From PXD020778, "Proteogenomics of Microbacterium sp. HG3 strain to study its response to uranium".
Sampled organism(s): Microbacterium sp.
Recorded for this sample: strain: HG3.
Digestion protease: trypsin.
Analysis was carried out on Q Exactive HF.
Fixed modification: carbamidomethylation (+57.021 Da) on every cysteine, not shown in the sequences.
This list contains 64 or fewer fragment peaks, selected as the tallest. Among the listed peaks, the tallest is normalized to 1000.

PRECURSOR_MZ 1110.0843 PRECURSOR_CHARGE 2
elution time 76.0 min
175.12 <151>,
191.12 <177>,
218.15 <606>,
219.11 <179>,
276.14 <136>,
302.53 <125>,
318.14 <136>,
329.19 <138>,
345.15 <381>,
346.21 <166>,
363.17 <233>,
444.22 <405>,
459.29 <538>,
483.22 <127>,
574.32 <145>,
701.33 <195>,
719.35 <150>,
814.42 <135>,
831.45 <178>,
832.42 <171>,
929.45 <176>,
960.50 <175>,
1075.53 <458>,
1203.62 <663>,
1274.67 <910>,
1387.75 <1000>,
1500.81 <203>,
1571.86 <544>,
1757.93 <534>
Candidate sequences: {"AFGSVGEAILAKDEGSLDLQAK": "high"}
Modifications: none
Error: +2.7 ppm
Explained intensity: 91%
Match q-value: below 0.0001
Precursor neutral mass: 2218.154 Da
Annotated peaks: y2 (218.15), y3 (346.21), y4 (459.29), y5 (574.32), y8 (831.45), y9 (960.50), y10 (1075.53), y11 (1203.62), y12 (1274.67), y13 (1387.75), y14 (1500.81), y15 (1571.86), y17 (1757.93), b2 (219.11), b3 (276.14), b4 (363.17), b9 (832.42), y3-NH3 (329.19), b4-H2O (345.15), b5-H2O (444.22), b8-H2O (701.33), b9-H2O (814.42), a2 (191.12)